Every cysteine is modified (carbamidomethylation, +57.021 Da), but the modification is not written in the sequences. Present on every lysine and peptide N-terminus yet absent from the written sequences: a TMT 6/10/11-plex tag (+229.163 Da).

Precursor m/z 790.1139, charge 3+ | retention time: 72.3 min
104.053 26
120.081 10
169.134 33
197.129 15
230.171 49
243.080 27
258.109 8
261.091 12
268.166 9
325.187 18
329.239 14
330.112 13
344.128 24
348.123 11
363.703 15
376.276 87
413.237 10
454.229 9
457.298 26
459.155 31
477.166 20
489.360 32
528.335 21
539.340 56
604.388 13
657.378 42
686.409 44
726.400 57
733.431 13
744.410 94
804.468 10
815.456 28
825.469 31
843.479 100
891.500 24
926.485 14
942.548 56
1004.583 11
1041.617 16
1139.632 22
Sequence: VQAESVVVSTPVQEFYK
Estimated confidence: 99%
Elemental formula: C103[13C]8H176N22[15N]2O32 | Calculated monoisotopic mass: 2367.3092 Da | Intensity explained: 74% | Bonds covered: 13 of 16 | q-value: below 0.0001 | Order taken from the database: S9-T10, P11-Q13
Fragment assignments: 376.276 (y1), 539.340 (y2), 686.409 (y3), 815.456 (y4), 1139.632 (y7), 329.239 (b1), 457.298 (b2), 528.335 (b3), 657.378 (b4), 744.410 (b5), 843.479 (b6), 942.548 (b7), 1041.617 (b8), 926.485 (y5-NH3), 726.400 (b5-H2O), 825.469 (b6-H2O), 169.134 (int. PV-CO), 197.129 (int. PV), 258.109 (int. QE), 325.187 (int. PVQ), 454.229 (int. PVQE), 120.081 (imm(F)), 230.171 (tag ion)

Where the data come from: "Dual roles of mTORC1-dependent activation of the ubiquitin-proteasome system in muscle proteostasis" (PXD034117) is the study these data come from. Organism(s): Mus musculus. Sample details: material: skeletal muscle. Protein cleavage by trypsin. What were the spectra measured on? Q Exactive HF.